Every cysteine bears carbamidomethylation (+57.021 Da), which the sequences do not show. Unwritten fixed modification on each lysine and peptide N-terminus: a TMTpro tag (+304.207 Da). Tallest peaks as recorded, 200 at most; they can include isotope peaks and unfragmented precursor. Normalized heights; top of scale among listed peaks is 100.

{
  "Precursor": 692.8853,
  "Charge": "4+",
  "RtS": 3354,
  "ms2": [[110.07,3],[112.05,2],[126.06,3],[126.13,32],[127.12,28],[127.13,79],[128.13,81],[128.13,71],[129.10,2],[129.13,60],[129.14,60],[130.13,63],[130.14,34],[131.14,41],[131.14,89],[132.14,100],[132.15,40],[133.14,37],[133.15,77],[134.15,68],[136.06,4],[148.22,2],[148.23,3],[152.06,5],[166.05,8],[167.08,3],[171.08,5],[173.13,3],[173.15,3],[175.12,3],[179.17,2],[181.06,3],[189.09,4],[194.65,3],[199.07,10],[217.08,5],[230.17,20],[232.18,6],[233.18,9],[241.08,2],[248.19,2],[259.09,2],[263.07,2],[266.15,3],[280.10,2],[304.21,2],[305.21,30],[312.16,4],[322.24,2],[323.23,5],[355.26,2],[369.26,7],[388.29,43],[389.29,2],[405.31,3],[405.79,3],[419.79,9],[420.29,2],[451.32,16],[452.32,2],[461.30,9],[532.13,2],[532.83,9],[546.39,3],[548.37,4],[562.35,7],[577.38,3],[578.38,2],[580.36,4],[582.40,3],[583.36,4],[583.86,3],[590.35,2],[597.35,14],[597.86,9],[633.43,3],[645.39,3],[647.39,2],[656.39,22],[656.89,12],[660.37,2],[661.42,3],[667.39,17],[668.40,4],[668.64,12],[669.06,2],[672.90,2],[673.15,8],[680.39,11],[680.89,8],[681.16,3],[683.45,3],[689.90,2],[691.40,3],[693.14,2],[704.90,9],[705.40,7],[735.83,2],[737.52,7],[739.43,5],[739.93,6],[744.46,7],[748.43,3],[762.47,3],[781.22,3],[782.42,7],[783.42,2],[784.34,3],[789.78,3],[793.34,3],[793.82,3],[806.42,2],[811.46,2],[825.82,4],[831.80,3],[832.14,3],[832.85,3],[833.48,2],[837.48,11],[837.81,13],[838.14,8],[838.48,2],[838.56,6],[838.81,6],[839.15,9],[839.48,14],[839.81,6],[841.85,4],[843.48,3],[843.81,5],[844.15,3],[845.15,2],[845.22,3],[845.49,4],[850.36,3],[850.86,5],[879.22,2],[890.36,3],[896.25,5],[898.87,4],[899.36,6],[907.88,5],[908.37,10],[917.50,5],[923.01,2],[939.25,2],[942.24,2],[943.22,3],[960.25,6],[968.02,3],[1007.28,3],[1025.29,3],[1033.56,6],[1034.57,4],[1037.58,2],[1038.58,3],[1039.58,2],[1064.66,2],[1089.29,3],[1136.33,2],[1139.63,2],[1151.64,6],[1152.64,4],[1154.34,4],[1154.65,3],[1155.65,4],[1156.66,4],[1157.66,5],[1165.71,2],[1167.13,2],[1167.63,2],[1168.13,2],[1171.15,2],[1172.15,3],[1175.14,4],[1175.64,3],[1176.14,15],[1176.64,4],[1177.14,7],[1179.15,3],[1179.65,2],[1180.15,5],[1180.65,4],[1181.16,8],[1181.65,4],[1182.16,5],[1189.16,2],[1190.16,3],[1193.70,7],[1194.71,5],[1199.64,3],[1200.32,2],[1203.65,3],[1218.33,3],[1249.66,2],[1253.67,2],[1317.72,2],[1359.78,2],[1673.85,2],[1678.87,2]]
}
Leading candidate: KTPEEPS(ph)PKDSEK - secure, 99%
Calculated monoisotopic mass: 2767.5151 Da
Precursor mass error: -1.1 ppm
Matched intensity: 65%
Protein's organism: Homo sapiens
Annotation: 126.13 = reporter, 127.12 = reporter, 127.13 = reporter, 128.13 = reporter, 128.13 = reporter, 129.13 = reporter, 129.14 = reporter, 130.13 = reporter, 130.14 = reporter, 131.14 = reporter, 131.14 = reporter, 132.14 = reporter, 132.15 = reporter, 133.14 = reporter, 133.15 = reporter, 134.15 = reporter, 305.21 = intact tag, 369.26 = b1 2+, 419.79 = b2 2+, 420.29 = b2 2+ iso1, 451.32 = y1, 452.32 = y1 iso1, 532.83 = b4 2+, 562.35 = y2-H2O, 580.36 = y2, 597.35 = b5 2+, 597.86 = b5 2+ iso1, 645.39 = internal-PKD, 647.39 = y6-H2O 2+, 656.39 = y6 2+, 656.89 = y6 2+ iso1, 667.39 = y3, 668.40 = y3 iso1, 680.39 = b7-H3PO4 2+, 680.89 = b7-H3PO4 2+ iso1, 737.52 = b1, 739.43 = y8-H3PO4 2+, 739.93 = y8-H3PO4 2+ iso1, 782.42 = y4, 783.42 = y4 iso1, 838.56 = b2, 1064.66 = b4, 1165.71 = a5, 1193.70 = b5, 1194.71 = b5 iso1, 1359.78 = b7-H3PO4

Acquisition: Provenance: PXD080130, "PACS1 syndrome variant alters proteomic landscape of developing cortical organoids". Taxonomy: Homo sapiens. The digestion used trypsin. Data were collected with HCD fragmentation on Orbitrap Fusion Lumos.